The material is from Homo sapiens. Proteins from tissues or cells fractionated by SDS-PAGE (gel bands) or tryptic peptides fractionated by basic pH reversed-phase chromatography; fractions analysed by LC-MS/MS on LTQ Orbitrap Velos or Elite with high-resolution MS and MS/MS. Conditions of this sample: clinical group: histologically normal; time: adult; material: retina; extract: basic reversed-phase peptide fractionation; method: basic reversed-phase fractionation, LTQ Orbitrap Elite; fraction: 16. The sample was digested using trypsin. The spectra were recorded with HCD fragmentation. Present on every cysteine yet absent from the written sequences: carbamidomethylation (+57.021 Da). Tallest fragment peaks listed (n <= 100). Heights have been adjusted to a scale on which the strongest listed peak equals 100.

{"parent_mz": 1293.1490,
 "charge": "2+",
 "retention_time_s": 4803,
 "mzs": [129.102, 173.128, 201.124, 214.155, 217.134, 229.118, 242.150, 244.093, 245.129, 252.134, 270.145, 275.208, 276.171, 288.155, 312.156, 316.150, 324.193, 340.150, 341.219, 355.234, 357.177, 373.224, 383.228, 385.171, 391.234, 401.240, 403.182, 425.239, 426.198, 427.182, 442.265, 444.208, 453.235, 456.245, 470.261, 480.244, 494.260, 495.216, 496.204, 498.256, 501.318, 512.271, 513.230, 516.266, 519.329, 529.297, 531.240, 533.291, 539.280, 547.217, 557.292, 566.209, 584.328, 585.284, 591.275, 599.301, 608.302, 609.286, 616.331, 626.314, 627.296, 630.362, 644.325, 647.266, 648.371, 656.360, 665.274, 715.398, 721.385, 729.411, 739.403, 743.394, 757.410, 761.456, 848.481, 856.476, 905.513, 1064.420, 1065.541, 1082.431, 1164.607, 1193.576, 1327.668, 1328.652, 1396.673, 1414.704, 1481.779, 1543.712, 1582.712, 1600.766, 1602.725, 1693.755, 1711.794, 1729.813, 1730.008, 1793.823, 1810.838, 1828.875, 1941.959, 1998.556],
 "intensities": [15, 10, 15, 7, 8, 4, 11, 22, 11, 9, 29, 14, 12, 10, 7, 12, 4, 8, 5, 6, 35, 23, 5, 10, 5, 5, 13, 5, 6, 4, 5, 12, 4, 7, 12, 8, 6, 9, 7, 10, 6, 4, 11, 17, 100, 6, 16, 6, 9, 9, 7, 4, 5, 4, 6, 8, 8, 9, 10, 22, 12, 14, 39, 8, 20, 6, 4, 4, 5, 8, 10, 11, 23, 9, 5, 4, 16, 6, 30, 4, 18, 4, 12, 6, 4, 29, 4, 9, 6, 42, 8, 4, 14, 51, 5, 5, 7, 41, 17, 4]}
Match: ISSLDQLVEGESYVCGSIEPFKK, high
Mods: only the fixed ones; Theoretical neutral mass: 2584.2731 Da; Error: +4.0 ppm; Bonds covered: 18 of 22; From protein: Serine/threonine-protein kinase DCLK1 (DCLK1, O15075); Protein's organism: Homo sapiens; Precursor neutral mass: 2584.283 Da; Order not fixed by the main ion series: I1-S2, G10-E11, P20-F21
Fragment ions: 129.102 [y1-H2O]; 173.128 [a2]; 201.124 [b2]; 214.155 [QL-CO internal]; 217.134 [PF-CO internal]; 229.118 [LD internal]; 242.150 [QL internal]; 244.093 [DQ internal]; 245.129 [PF internal]; 270.145 [b3-H2O]; 275.208 [y2]; 276.171 [FK internal]; 288.155 [b3]; 316.150 [SLD internal]; 341.219 [QLV internal]; 357.177 [LDQ internal]; 373.224 [PFK internal]; 383.228 [b4-H2O]; 401.240 [b4]; 403.182 [SSLD internal]; 444.208 [SLDQ internal]; 456.245 [DQLV internal]; 470.261 [LDQL internal]; 498.256 [b5-H2O]; 501.318 [y4-H2O]; 516.266 [b5]; 519.329 [y4]; 616.331 [a6]; 626.314 [b6-H2O]; 627.296 [b6-NH3]; 630.362 [y5-H2O]; 644.325 [b6]; 648.371 [y5]; 729.411 [a7]; 739.403 [b7-H2O]; 757.410 [b7]; 761.456 [y6]; 848.481 [y7]; 856.476 [b8]; 905.513 [y8]; 1065.541 [y9]; 1164.607 [y10]; 1327.668 [y11]; 1414.704 [y12]; 1600.766 [y14]; 1711.794 [y15-H2O]; 1729.813 [y15]; 1828.875 [y16]; 1941.959 [y17]